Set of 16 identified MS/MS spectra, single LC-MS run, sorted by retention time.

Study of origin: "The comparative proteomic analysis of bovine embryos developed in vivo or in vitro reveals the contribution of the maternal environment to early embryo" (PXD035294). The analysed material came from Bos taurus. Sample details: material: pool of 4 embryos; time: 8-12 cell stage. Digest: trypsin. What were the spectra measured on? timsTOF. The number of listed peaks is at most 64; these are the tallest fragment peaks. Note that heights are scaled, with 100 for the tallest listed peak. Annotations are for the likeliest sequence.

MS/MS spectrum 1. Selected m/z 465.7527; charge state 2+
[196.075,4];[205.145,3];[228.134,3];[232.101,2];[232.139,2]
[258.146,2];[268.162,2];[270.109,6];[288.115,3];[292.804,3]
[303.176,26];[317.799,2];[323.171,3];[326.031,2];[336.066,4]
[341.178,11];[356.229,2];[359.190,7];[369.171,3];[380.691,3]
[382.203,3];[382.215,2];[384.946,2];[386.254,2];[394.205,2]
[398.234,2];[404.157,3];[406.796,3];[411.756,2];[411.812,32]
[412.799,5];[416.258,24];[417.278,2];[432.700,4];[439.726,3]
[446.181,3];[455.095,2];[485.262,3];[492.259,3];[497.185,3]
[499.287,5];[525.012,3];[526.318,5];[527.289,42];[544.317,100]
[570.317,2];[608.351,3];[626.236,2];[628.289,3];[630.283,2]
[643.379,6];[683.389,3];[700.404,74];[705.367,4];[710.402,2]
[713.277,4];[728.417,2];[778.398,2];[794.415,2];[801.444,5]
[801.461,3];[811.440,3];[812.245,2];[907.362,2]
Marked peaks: {"internal VQ": 228.134, "y2+": 232.139, "b3-H2O+": 270.109, "b3+": 288.115, "y3+": 303.176, "b4-H2O+": 369.171, "internal GVQI": 398.234, "y4+": 416.258, "y5-NH3+": 527.289, "y5+": 544.317, "y6+": 643.379, "y7+": 700.404, "y8+": 801.461}
Ranked matches: {"ETGVQIAGR": "99%"}
Modifications: none
Taxon: Bos taurus
Order not fixed by the main ion series: G8-R9

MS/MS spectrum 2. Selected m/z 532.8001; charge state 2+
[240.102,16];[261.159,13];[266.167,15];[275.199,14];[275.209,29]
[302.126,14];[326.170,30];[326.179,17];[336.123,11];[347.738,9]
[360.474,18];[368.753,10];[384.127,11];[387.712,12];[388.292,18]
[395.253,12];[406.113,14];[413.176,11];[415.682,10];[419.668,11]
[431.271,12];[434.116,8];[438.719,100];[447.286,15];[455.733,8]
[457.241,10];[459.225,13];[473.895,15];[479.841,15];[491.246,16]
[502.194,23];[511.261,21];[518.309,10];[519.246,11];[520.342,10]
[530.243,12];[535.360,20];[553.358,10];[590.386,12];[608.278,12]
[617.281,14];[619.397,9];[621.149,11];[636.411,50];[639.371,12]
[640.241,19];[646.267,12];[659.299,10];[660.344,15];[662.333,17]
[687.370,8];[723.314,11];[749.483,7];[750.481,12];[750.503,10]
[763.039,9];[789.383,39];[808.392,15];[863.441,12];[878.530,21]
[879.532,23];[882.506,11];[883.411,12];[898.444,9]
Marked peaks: {"y2+": 275.209, "y3+": 388.292, "b5+": 530.243, "y4+": 535.360, "y5+": 636.411, "b6-H2O+": 659.299, "y6+": 749.483, "y7+": 878.530, "y7+ M+1": 879.532}
Ranked matches: {"DAEITFIKK": "99%"}
Modifications: none
Taxon: Bos taurus
Order not fixed by the main ion series: D1-A2

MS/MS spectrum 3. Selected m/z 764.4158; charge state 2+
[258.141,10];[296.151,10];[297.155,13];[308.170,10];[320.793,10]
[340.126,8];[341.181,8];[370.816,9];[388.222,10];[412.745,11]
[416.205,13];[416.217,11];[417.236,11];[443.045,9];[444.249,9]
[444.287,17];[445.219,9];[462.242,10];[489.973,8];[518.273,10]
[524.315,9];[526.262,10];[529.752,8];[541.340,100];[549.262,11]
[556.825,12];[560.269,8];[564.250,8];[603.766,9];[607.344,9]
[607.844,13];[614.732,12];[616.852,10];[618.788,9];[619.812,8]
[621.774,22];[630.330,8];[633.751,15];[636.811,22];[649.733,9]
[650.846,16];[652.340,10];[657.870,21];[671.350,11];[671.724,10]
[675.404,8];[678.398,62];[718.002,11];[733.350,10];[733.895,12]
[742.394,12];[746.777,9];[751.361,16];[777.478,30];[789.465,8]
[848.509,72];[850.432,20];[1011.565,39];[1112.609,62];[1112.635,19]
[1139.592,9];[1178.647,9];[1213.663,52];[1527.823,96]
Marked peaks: {"b4-H2O+": 297.155, "internal AVH": 308.170, "b5+": 416.217, "y4+": 444.287, "y5-NH3+": 524.315, "y5+": 541.340, "y10++": 556.825, "y11++": 607.344, "y11++ M+1": 607.844, "y6+": 678.398, "b8-H2O+": 733.350, "b8+": 751.361, "y7+": 777.478, "y8+": 848.509, "b9+": 850.432, "y9+": 1011.565, "y10+": 1112.609, "y11+": 1213.663, "p+": 1527.823}
Ranked matches: {"GTGVTTYAVHPGIVR": "99%"}
Modifications: none
Taxon: Bos taurus
Order not fixed by the main ion series: G1-V4, G12-R15

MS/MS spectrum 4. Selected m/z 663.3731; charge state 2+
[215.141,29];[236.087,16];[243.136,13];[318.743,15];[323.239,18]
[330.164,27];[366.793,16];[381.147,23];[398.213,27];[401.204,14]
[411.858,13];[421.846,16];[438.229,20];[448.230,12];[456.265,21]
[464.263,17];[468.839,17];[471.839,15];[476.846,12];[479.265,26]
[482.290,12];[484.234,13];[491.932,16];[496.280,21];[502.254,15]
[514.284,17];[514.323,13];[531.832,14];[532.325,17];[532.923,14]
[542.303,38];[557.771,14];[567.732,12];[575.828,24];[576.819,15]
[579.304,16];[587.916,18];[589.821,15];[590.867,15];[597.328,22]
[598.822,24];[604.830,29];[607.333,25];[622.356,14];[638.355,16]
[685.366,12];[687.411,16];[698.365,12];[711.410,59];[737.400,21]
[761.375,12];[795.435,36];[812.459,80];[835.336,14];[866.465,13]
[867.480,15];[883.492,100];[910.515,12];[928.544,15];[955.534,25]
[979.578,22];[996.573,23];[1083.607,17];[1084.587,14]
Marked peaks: {"a2+": 215.141, "b2+": 243.136, "b3+": 330.164, "y3+": 398.213, "internal ESIA": 401.204, "b5-H2O+": 496.280, "b5+": 514.284, "y10++": 542.303, "b6-H2O+": 597.328, "b7-H2O+": 698.365, "y6+": 711.410, "y7-NH3+": 795.435, "y7+": 812.459, "y8-NH3+": 866.465, "y8+": 883.492, "b9-H2O+": 910.515, "y9+": 996.573, "y10+": 1083.607}
Ranked matches: {"LESIATTLVNHK": "99%"}
Modifications: none
Taxon: Bos taurus
Order not fixed by the main ion series: L1-E2, T7-V9, N10-K12

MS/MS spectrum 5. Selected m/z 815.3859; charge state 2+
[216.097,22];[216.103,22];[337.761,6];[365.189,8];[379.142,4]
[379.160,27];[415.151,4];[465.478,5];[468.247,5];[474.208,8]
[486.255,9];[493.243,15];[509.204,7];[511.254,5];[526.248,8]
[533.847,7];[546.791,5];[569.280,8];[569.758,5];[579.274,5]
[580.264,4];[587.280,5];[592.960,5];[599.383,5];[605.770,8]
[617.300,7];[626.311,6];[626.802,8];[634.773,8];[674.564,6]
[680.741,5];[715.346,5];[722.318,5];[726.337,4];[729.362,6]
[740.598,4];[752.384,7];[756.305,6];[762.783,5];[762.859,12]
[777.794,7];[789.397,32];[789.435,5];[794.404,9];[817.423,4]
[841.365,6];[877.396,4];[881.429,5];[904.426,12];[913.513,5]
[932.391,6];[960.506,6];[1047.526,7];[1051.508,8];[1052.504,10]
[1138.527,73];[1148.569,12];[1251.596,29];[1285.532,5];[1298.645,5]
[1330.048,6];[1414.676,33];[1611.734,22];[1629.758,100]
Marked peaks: {"b2+": 216.097, "b3+": 379.160, "internal YISF": 511.254, "y9++": 526.248, "y10++": 569.758, "b5+": 579.274, "y11-H2O++": 617.300, "y11++": 626.311, "b11-NH3++": 634.773, "y6-NH3+": 715.346, "b6+": 726.337, "y13-H2O++": 762.859, "y7+": 789.397, "b7+": 841.365, "y8+": 904.426, "y9+": 1051.508, "y9+ M+1": 1052.504, "y10+": 1138.527, "y11+": 1251.596, "b11+": 1285.532, "y12+": 1414.676, "p+": 1629.758}
Ranked matches: {"SQYISFDGSYHAVR": "99%"}
Modifications: none
Taxon: Bos taurus
Order not fixed by the main ion series: S1-Q2, G8-H11, A12-R14

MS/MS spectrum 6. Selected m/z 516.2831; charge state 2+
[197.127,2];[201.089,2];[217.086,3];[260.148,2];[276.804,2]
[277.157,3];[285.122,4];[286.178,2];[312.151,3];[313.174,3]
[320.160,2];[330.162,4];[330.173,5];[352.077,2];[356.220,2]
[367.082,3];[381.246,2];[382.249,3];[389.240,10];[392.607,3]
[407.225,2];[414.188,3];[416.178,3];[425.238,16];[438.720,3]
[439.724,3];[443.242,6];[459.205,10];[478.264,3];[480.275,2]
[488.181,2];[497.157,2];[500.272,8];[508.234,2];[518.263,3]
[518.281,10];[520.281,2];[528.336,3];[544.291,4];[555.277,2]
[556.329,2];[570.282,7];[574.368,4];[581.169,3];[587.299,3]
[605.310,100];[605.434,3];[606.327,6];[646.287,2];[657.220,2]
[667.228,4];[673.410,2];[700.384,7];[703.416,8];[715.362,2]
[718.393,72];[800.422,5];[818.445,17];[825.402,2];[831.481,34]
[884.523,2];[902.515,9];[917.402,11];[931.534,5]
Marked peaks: {"b2+": 201.089, "a3+": 286.178, "internal LSE": 330.162, "y3+": 389.240, "y8-NH3++": 443.242, "internal SELE": 459.205, "y4-H2O+": 500.272, "y4+": 518.281, "y5-H2O+": 587.299, "y5+": 605.310, "y6-H2O+": 700.384, "y6+": 718.393, "y7+": 831.481, "y8-H2O+": 884.523, "y8+": 902.515}
Ranked matches: {"EALLSELEK": "99%"}
Modifications: none
Taxon: Bos taurus
Order not fixed by the main ion series: L7-K9

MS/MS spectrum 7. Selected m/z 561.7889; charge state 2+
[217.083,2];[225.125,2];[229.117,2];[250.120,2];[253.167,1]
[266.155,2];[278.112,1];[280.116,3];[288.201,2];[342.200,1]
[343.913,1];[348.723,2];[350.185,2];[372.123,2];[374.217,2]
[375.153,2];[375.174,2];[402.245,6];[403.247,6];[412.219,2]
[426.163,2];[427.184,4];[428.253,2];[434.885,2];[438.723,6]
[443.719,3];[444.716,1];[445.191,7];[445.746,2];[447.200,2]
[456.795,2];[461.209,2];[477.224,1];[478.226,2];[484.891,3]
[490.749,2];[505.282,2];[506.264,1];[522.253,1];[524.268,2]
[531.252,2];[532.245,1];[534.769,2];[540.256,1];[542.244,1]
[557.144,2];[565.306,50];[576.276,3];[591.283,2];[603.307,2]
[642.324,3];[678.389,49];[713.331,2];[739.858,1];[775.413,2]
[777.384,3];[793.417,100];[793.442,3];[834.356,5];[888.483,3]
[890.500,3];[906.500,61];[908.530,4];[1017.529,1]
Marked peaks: {"b2+": 217.083, "internal ID": 229.117, "internal YN": 278.112, "y2+": 288.201, "internal IDL": 342.200, "y3+": 402.245, "b4-H2O+": 427.184, "b4+": 445.191, "y4+": 565.306, "y5+": 678.389, "y6-H2O+": 775.413, "y6+": 793.417, "y7-H2O+": 888.483, "y7+": 906.500, "y8-H2O+": 1017.529}
Ranked matches: {"SEIDLYNIR": "99%"}
Modifications: none
Order not fixed by the main ion series: S1-E2, I8-R9

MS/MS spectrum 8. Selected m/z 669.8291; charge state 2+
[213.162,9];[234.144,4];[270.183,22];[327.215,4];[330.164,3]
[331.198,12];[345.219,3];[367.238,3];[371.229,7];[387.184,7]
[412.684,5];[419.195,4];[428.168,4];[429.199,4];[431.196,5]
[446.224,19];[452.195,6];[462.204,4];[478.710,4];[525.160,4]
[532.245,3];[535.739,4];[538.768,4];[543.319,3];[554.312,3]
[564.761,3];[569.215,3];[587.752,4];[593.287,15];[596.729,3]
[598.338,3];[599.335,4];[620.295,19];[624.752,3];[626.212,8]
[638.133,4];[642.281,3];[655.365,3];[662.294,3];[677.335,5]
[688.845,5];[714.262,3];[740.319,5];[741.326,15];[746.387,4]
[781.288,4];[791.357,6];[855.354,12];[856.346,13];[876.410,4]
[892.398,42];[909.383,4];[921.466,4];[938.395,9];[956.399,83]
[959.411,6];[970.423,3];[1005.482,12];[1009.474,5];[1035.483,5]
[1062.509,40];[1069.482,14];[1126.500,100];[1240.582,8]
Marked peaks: {"b2+": 213.162, "y2+": 234.144, "b3+": 270.183, "internal ITD": 330.164, "y3+": 331.198, "internal GITD": 387.184, "y4-NH3+": 429.199, "y4+": 446.224, "y8++": 478.710, "internal DM[Oxidation]FD": 525.160, "y5+": 593.287, "b6+": 599.335, "y11++": 620.295, "y6+": 740.319, "b7+": 746.387, "y7-CH4SO+": 791.357, "y7+": 855.354, "y8-CH4SO+": 892.398, "y8-H2O+": 938.395, "y8+": 956.399, "y9-CH4SO+": 1005.482, "y10-CH4SO+": 1062.509, "y9+": 1069.482, "y10+": 1126.500}
Ranked matches: {"VLGITDM[Oxidation]FDPSK": "99%"}
Modifications: oxidation on M7
Order not fixed by the main ion series: S11-K12

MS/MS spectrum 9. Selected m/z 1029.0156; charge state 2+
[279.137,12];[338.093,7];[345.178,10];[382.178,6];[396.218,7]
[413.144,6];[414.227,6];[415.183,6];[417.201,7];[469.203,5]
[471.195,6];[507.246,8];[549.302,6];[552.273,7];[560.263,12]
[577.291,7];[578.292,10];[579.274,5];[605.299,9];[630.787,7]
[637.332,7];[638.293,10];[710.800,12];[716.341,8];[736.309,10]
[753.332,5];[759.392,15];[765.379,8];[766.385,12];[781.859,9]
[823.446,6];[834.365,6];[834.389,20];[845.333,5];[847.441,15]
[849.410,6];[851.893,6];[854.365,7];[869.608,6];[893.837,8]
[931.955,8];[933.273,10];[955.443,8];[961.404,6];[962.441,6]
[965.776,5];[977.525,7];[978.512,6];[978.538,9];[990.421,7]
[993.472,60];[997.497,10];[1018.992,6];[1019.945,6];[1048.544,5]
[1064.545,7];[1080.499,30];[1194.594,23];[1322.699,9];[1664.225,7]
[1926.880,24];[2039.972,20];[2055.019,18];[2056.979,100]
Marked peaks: {"b4-H2O+": 396.218, "b4+": 414.227, "b5-NH3+": 560.263, "b5+": 577.291, "y5+": 579.274, "y7+": 765.379, "b9+": 977.525, "y9+": 993.472, "b10+": 1064.545, "y10+": 1080.499}
Ranked matches: {"VVSQYSSLLSPMSVDAVM[Oxidation]K": "90%"}
Modifications: oxidation on M18
Taxon: Bos taurus
Order not fixed by the main ion series: V1-Q4, S6-L9, P11-M12, S13-V14, D15-K19

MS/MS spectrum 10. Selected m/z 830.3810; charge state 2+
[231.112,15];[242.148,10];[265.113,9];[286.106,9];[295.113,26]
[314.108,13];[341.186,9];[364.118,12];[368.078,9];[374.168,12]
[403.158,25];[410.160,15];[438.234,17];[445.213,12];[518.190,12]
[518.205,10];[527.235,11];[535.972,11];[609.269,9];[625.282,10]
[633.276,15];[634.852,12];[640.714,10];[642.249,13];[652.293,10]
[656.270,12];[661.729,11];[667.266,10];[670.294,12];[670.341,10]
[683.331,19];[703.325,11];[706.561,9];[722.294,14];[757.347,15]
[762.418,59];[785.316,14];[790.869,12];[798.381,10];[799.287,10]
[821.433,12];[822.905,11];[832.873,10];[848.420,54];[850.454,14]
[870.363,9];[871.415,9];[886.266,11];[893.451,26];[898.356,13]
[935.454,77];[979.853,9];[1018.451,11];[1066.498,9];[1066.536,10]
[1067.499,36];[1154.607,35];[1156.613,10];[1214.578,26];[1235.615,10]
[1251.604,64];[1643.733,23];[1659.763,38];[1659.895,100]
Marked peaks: {"b2-CH4SO+": 231.112, "b2+": 295.113, "y3+": 438.234, "y11++": 683.331, "y6+": 762.418, "p-CH4SO++": 798.381, "a7+": 870.363, "y7+": 893.451, "b7+": 898.356, "y10+": 1251.604, "p+": 1659.763}
Ranked matches: {"FM[Oxidation]NPFNMPNLYQK": "90%"}
Modifications: oxidation on M2
Order not fixed by the main ion series: F1-M2, P4-N6, P8-L10, Y11-K13

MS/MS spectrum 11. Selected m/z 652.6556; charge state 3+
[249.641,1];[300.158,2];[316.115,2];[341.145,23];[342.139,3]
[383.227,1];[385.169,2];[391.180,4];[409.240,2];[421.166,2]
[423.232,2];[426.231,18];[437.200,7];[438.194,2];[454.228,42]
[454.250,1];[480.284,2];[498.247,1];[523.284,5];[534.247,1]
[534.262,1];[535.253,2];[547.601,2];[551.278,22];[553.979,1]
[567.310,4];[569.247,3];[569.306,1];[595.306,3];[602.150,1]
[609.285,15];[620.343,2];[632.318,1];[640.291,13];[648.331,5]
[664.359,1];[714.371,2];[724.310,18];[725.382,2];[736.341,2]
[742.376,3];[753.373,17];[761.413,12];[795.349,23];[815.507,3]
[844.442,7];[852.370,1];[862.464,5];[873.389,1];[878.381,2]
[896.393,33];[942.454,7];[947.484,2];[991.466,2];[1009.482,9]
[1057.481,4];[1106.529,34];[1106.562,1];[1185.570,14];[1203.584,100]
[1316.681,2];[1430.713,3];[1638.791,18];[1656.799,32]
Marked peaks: {"b3+": 300.158, "internal AED": 316.115, "internal PEN": 341.145, "internal PLTA": 383.227, "y3+": 391.180, "internal PPLT": 409.240, "internal IPEN": 454.228, "internal PENLP": 551.278, "internal PPLTAD": 595.306, "y5+": 609.285, "b6+": 640.291, "internal PENLPP": 648.331, "y6+": 724.310, "a7+": 725.382, "b7-NH3+": 736.341, "b7+": 753.373, "y7+": 795.349, "y8-H2O+": 878.381, "y8+": 896.393, "b9+": 947.484, "y9-H2O+": 991.466, "y9+": 1009.482, "y10+": 1106.529, "y11-H2O+": 1185.570, "y11+": 1203.584, "y12+": 1316.681, "y13+": 1430.713, "y15-H2O+": 1638.791, "y15+": 1656.799}
Ranked matches: {"DAIPENLPPLTADFAEDK": "99%"}
Modifications: none
Taxon: Bos taurus
Order not fixed by the main ion series: D1-I3, P4-E5, F14-A15, E16-K18

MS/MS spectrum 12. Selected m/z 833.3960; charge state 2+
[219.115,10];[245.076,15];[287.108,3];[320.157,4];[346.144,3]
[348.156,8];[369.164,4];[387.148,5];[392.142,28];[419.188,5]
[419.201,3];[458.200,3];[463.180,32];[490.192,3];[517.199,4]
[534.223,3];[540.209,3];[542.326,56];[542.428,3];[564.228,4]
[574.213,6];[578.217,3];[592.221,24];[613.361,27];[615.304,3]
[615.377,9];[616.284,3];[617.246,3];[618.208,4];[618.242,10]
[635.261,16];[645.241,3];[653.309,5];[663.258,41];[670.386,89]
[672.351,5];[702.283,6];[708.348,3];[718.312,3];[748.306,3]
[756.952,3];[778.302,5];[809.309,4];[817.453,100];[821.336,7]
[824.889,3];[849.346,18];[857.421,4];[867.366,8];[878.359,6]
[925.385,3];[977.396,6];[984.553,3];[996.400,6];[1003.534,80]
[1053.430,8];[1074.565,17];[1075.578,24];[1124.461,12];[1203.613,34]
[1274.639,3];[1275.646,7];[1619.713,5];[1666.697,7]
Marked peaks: {"b2+": 245.076, "internal EFA": 348.156, "b3+": 392.142, "internal FAEA": 419.188, "internal AEAW": 458.200, "b4+": 463.180, "y5+": 542.326, "a5+": 564.228, "b5-H2O+": 574.213, "b5+": 592.221, "y6+": 613.361, "a6+": 635.261, "b6-H2O+": 645.241, "b6+": 663.258, "y7+": 670.386, "y8+": 817.453, "p-NH3++": 824.889, "b7+": 849.346, "b8+": 996.400, "y9+": 1003.534, "b9+": 1053.430, "y10+": 1074.565, "b10+": 1124.461, "y11+": 1203.613, "y12+": 1274.639}
Ranked matches: {"DEFAEAWFGAPQGLK": "99%"}
Modifications: none
Taxon: Bos taurus
Order not fixed by the main ion series: D1-E2, P11-K15

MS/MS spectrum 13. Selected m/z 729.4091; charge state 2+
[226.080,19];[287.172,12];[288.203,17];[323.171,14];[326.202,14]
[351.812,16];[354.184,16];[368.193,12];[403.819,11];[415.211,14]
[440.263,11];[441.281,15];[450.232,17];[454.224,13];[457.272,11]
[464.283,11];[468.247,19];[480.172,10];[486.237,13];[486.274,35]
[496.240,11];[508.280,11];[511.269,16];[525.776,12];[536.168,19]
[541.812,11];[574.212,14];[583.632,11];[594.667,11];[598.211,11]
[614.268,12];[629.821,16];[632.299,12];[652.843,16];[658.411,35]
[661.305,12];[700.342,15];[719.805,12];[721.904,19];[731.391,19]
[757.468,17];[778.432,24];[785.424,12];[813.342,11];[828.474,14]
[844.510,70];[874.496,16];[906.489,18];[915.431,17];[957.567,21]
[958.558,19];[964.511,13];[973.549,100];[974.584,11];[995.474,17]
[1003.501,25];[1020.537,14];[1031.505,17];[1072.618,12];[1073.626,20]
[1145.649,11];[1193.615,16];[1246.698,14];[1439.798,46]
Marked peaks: {"b4-H2O+": 368.193, "b5-NH3+": 468.247, "y6+": 658.411, "y8+": 844.510, "y9+": 973.549, "y10+": 1072.618}
Ranked matches: {"LGTNVESVLDAVIK": "90%"}
Modifications: none
Taxon: Bos taurus
Order not fixed by the main ion series: L1-N4, S7-V8, L9-K14

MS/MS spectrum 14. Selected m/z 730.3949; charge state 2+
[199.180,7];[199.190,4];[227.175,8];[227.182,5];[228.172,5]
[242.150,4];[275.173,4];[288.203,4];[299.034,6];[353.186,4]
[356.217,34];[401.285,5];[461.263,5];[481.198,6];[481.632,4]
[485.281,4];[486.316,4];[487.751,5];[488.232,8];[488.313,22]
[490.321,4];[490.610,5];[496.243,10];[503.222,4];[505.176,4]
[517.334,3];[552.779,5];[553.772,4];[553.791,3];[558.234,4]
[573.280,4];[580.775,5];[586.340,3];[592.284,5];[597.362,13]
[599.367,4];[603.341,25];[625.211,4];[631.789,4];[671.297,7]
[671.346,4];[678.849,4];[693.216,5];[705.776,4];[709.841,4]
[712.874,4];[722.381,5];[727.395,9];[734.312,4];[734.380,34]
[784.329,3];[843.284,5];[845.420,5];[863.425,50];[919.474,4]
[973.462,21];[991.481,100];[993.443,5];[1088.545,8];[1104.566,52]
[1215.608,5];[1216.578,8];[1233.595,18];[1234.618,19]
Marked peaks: {"a2+": 199.180, "b2+": 227.175, "internal LQ": 242.150, "y2+": 288.203, "b3+": 356.217, "y3+": 401.285, "y4+": 488.313, "y8++": 496.243, "y9++": 552.779, "b5+": 597.362, "y5+": 603.341, "y6+": 734.380, "y7-H2O+": 845.420, "y7+": 863.425, "y8-H2O+": 973.462, "y8+": 991.481, "y9+": 1104.566, "y10-H2O+": 1215.608, "y10-NH3+": 1216.578, "y10+": 1233.595}
Ranked matches: {"LLELQEMDSLLR": "99%"}
Modifications: none
Taxon: Bos taurus
Order not fixed by the main ion series: L11-R12

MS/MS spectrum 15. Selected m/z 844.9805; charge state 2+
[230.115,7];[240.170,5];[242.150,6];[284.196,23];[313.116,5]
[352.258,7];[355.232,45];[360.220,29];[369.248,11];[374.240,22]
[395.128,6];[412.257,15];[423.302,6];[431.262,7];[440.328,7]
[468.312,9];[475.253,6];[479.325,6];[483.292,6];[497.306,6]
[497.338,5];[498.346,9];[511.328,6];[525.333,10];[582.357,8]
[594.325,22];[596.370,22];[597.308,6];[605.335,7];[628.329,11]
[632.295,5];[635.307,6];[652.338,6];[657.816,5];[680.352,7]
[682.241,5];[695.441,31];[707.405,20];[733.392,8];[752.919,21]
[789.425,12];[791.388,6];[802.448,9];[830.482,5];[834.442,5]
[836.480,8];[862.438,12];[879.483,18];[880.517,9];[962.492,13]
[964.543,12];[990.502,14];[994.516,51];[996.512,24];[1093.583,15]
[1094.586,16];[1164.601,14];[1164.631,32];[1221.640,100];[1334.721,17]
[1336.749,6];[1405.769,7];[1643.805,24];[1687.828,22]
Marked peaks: {"internal ALG": 242.150, "b3+": 284.196, "b4+": 355.232, "y4+": 360.220, "y5+": 431.262, "b5+": 468.312, "a6+": 497.338, "b6+": 525.333, "y6+": 594.325, "b7+": 596.370, "b8+": 695.441, "y7+": 707.405, "y16++": 752.919, "p-NH3++": 836.480, "y9+": 879.483, "b11-H2O+": 964.543, "y10+": 994.516, "y11+": 1093.583, "y11+ M+1": 1094.586, "y12+": 1164.631, "y13+": 1221.640, "y14+": 1334.721, "y15+": 1405.769}
Ranked matches: {"ALVALGAVDTALYAVGGK": "99%"}
Modifications: none
Order not fixed by the main ion series: A1-L2, T10-A11, V15-K18

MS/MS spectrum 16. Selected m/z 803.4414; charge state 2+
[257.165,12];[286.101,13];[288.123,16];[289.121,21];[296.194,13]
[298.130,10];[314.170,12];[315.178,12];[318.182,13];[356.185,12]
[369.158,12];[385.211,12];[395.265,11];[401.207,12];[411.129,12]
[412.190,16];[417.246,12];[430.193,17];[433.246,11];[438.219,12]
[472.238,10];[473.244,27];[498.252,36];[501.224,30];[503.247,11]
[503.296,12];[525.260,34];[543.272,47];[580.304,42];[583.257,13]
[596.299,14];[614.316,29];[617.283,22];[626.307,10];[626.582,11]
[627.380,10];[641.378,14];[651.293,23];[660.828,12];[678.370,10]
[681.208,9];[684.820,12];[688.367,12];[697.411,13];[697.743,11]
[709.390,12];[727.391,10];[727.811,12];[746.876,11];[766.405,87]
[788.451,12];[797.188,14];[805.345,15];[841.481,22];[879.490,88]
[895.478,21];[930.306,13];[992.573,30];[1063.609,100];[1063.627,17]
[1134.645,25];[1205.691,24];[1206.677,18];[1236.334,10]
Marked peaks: {"b3+": 288.123, "internal AEL": 314.170, "b4+": 401.207, "y3+": 417.246, "b5+": 472.238, "b6-H2O+": 525.260, "b6+": 543.272, "y4+": 580.304, "b7-H2O+": 596.299, "b7+": 614.316, "b8-H2O+": 709.390, "b8+": 727.391, "y6+": 766.405, "y7+": 879.490, "y8+": 992.573, "y9+": 1063.609, "y10+": 1134.645, "y11+": 1205.691}
Ranked matches: {"SAELAAALLSVYLER": "99%"}
Modifications: none
Taxon: Bos taurus
Order not fixed by the main ion series: S1-E3, S10-V11, L13-R15